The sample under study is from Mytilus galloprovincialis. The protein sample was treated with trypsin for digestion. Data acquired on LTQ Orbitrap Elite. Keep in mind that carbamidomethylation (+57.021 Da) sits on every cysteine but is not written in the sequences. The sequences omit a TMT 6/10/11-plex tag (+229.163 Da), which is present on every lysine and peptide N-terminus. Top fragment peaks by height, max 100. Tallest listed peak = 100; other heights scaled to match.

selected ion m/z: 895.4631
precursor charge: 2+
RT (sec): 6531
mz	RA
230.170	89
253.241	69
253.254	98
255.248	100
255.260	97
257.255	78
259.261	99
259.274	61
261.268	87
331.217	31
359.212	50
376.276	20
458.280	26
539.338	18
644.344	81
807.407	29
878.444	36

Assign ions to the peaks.
cleaved tag (230.17); a1 (331.22); b1 (359.21); y1 (376.28); b2 (458.28); y2 (539.34); b4 (644.34); b5 (807.41); b6 (878.44)

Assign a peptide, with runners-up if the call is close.
EVADYAMNQYK [0.99]

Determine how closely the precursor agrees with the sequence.
The error is -0.3 ppm relative to the theoretical m/z of 895.4634.